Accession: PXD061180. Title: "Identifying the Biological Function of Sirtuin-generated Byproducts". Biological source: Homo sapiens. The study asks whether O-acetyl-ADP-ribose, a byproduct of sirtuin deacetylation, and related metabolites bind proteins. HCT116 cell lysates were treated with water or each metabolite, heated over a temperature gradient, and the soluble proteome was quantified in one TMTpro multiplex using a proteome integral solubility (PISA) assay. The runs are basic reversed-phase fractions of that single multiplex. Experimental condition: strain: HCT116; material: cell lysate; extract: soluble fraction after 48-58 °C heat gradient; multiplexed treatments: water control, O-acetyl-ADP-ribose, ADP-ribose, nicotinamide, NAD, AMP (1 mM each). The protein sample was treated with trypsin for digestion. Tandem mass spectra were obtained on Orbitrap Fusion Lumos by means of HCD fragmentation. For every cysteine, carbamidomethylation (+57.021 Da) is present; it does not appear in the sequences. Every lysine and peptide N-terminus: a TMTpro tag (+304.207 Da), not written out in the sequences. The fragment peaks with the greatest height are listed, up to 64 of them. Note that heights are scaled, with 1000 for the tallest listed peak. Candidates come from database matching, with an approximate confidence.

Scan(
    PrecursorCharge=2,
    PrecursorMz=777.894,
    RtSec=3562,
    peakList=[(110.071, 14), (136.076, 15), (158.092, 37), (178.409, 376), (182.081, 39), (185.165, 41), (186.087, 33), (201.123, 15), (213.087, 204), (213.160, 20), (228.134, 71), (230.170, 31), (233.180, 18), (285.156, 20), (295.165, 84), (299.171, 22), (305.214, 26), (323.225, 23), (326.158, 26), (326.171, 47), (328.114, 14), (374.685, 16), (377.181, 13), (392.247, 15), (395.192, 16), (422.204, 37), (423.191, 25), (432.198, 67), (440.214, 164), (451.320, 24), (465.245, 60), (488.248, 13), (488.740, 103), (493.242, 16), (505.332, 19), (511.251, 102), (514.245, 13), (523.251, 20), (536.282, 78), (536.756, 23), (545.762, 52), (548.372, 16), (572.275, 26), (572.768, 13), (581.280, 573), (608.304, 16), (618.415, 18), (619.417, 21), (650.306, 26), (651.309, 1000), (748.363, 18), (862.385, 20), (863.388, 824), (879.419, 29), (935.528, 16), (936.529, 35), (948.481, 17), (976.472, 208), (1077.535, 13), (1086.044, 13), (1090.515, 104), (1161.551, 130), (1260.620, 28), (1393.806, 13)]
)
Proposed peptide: CADPDLNAVLY [99%]
PTMs: only the fixed ones | Calculated monoisotopic mass: 1553.7720 Da | Intensity explained: 65% | Cleavages seen: 10 of 10 | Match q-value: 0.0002 | Source protein: Tetratricopeptide repeat protein 4 (TTC4, O95801) | Location: 110-120 | Organism: Homo sapiens | Observed mass: 1553.773 Da | Cleavage: one end was not made by the enzyme | Residues whose order the peaks leave open: none
Matched peaks:
y1: 182.081
y2: 295.165
b1: 465.245
b2: 536.282
b3: 651.309
b4: 748.363
b5: 863.388
b6: 976.472
b7: 1090.515
b8: 1161.551
b9: 1260.620
a6: 948.481
internal NA-28: 158.092
internal VL-28: 185.165
internal NA: 186.087
internal DP: 213.087
internal VL: 213.160
internal LN: 228.134
internal NAV: 285.156
internal LNA: 299.171
internal PDL: 326.171
internal DPD: 328.114
internal PDLN: 440.214
internal PDLNA: 511.251
Y immonium: 136.076
tag ion: 305.214